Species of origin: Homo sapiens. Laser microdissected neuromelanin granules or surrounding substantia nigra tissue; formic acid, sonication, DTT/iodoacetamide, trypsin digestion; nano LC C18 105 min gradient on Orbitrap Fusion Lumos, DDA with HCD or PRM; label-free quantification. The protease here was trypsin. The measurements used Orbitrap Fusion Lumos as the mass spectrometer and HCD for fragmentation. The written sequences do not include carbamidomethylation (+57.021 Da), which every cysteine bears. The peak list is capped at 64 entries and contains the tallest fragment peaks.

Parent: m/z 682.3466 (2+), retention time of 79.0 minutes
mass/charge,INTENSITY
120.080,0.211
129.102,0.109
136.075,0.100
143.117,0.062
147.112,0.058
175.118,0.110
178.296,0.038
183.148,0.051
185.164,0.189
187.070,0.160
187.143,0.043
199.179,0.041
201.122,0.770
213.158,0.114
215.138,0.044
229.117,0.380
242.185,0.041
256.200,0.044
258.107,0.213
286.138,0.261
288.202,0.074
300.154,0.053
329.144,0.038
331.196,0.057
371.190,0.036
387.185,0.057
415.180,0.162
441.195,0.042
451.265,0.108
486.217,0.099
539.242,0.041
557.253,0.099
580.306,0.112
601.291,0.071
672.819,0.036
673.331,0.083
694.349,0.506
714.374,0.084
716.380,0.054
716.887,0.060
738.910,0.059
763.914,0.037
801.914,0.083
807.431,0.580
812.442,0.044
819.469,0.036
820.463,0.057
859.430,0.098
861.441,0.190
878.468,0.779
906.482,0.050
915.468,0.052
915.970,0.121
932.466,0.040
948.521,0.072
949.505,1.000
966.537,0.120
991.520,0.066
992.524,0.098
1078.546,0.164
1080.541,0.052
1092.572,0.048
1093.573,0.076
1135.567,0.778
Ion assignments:
- 175.118: y1 +R
- 288.202: y2 +L
- 451.265: y3 +Y
- 580.306: y4 +E
- 694.349: y5 +N
- 807.431: y6 +L
- 878.468: y7 +A
- 949.505: y8 +A
- 1078.546: y9 +E
- 1135.567: y10 +G
- 229.117: b2 +DL
- 286.138: b3 +G
- 415.180: b4 +E
- 486.217: b5 +A
- 557.253: b6 +A
- 861.441: y7-NH3
- 539.242: b6-H2O
- 201.122: a2
- 387.185: a4
- 673.331: precursor-H2O^2+
- 187.070: int. GE
- 258.107: int. GEA
- 300.154: int. LGE
- 329.144: int. GEAA
- 371.190: int. LGEA
- 136.075: Y immonium
Shortlist:
1) DLGEAALNEYLR: 99%
Calculated monoisotopic mass: 1362.6779 Da
Mass error: +0.5 ppm
Intensity explained: 72%
Bonds covered: 10 of 11
Protein match: Cytosolic 10-formyltetrahydrofolate dehydrogenase (ALDH1L1, O75891)
Precursor neutral mass: 1362.679 Da
Residues whose order the peaks leave open: D1-L2